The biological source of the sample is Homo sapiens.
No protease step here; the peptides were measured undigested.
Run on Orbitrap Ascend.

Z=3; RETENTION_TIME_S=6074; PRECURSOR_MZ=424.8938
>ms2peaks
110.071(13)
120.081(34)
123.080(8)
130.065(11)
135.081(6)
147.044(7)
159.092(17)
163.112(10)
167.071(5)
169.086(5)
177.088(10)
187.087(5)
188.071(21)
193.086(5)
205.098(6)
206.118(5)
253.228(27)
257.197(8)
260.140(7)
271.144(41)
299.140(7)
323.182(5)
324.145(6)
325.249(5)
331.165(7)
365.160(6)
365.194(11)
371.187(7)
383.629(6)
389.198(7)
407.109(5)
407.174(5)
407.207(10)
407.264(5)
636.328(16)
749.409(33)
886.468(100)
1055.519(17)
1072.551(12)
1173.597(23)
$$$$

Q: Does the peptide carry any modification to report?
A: No, none to report.

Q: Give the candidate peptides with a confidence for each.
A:
1. VTWHLQRFW (prob. 0.99)

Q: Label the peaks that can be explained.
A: 110.071 is imm(H); 120.081 is imm(F); 159.092 is imm(W); 187.087 is y1-18; 205.098 is y1; 324.145 is internal WH; 636.328 is y4; 749.409 is y5; 886.468 is y6; 1055.519 is y7-17; 1072.551 is y7; 1173.597 is y8

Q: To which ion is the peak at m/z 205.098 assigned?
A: The peak at m/z 205.098 is the ion y1, which here means the last residue (W), charge 1+.

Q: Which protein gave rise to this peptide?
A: Fatty acid hydroxylase domain-containing protein 2 (FAXDC2, Q96IV6), residues 45 to 53.

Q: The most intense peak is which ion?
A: m/z: 886.468 | Ion: y6 | Description: the last 6 residues (HLQRFW), charge 1+